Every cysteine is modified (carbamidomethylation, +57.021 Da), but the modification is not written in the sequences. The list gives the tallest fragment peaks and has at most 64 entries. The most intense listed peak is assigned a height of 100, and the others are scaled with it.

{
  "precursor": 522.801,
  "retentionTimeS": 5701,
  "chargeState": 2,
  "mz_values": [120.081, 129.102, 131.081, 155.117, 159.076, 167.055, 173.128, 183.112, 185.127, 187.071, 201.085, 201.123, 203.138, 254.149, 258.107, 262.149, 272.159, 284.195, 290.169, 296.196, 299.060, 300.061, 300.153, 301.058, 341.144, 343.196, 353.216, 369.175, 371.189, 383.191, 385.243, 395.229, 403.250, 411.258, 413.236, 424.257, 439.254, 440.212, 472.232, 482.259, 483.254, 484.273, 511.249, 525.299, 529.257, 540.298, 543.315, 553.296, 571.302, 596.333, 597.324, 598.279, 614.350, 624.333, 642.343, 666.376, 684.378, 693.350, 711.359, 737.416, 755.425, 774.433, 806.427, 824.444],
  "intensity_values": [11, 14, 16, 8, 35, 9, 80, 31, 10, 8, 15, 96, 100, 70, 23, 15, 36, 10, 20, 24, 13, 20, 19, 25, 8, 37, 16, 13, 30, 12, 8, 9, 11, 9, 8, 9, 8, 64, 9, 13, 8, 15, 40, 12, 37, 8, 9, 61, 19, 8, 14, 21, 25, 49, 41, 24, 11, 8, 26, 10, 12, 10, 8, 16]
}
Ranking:
- ASIAEGILSLA, high, 99%
Calculated mass: 1043.5863 Da | Source protein: Chalcone-flavonone isomerase family protein (AXG93_815s1250, A0A176W1H7) | Residues: 291-301 | Organism: Marchantia polymorpha | Neutral mass: 1043.587 Da | Order not shown by the fragments: A1-S2, L10-A11
Identified fragments: a2 = 131.08, b2 = 159.08, y2-H2O = 185.13, y2 = 203.14, b3-H2O = 254.15, int(AEG) = 258.11, b3 = 272.16, int(GIL) = 284.20, y3 = 290.17, int(EGI) = 300.15, b4 = 343.20, int(IAEG) = 371.19, y4-H2O = 385.24, y4 = 403.25, int(EGIL) = 413.24, b5 = 472.23, b6-H2O = 511.25, b6 = 529.26, a7 = 614.35, b7-H2O = 624.33, b7 = 642.34, b8-H2O = 737.42, b8 = 755.43, b9-H2O = 824.44

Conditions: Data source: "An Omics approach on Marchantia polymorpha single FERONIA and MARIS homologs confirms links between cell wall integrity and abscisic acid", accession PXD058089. The biological source of the sample is Marchantia polymorpha. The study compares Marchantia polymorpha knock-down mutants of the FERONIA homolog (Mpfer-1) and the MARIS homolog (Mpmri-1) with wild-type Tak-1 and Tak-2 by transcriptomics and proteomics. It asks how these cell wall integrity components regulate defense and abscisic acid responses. Sample conditions: run type: fraction series; material: thallus with rhizoids; pooled conditions: Tak-1, Tak-2, Mpfer-1, Mpmri-1; extract: strong cation exchange fractionation; fraction: SCX fraction 5. The digest was prepared with trypsin. Instrument and fragmentation method: Q Exactive Plus, HCD.